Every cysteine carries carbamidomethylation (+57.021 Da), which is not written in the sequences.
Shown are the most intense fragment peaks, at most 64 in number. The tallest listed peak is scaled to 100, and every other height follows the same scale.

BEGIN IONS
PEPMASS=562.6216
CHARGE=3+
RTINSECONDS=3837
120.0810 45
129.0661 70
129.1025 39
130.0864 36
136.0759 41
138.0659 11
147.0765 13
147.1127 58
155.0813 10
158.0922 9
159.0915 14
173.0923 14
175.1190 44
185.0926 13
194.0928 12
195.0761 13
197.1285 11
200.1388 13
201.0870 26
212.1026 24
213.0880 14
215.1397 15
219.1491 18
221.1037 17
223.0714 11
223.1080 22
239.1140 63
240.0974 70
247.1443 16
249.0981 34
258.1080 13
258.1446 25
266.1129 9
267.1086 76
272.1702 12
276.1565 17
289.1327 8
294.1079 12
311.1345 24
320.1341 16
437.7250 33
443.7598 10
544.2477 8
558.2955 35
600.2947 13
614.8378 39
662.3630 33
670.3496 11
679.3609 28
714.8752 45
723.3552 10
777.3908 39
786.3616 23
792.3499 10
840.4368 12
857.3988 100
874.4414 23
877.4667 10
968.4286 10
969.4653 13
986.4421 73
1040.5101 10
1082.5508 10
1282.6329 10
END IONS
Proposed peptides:
1) EQAEINDRLNNLEK	0.99
Formula: C69H116N22O27
Calculated mass: 1684.8380 Da
Matched intensity: 29%
Bonds covered: 7 of 13
Source protein: Nuclear anchorage protein 1 (anc-1, Q9N4M4)
Neutral mass: 1684.843 Da
Marked peaks: 129.1025 = y(1)-H2O, 130.0864 = y(1)-NH3, 147.1127 = y(1), 240.0974 = b(2)-H2O, 258.1080 = b(2), 258.1446 = y(2)-H2O, 276.1565 = y(2), 311.1345 = b(3)-H2O, 443.7598 = y(7)++, 558.2955 = y(9)++, 600.2947 = y(5)-NH3, 614.8378 = y(10)++, 670.3496 = y(11)-H2O++, 679.3609 = y(11)++, 714.8752 = y(12)++

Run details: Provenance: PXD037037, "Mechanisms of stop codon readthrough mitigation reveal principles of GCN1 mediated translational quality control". Organisms in this study: Caenorhabditis elegans and Homo sapiens. The enzyme used for digestion was trypsin. Instrument used: Q Exactive HF. Fragmentation used: HCD.